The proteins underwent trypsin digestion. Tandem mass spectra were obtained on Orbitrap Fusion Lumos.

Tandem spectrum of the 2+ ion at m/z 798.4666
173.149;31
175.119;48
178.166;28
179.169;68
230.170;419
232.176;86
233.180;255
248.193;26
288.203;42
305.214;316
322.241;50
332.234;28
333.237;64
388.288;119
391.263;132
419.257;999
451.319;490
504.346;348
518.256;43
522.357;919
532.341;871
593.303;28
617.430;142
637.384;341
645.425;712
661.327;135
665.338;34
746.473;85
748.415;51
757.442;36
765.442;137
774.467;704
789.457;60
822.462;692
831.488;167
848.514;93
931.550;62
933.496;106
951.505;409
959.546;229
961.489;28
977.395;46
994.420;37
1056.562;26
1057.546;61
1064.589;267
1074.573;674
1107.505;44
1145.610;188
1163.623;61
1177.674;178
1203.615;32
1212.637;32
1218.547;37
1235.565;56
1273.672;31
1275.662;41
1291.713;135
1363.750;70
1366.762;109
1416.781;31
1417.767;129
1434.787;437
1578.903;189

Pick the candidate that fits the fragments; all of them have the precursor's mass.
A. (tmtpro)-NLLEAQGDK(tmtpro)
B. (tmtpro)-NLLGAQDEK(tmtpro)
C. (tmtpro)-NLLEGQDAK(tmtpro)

Pick C, (tmtpro)-NLLEGQDAK(tmtpro). b and y ions matched to peaks: 10 for A, 8 for B and 16 for C.

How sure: high, 99%
Annotated peaks: y1 at 451.319; y2 at 522.357; y3 at 637.384; y4 at 765.442; y5 at 822.462; y6 at 951.505; y7 at 1064.589; y8 at 1177.674; b1 at 419.257; b2 at 532.341; b3 at 645.425; b4 at 774.467; b5 at 831.488; b6 at 959.546; b7 at 1074.573; b8 at 1145.610; y4-NH3 at 748.415; y6-H2O at 933.496; b4-NH3 at 757.442; b7-H2O at 1056.562; b7-NH3 at 1057.546; a1 at 391.263; a2 at 504.346; a3 at 617.430; a4 at 746.473; a6 at 931.550; p-H2O^2 at 789.457; whole tag at 305.214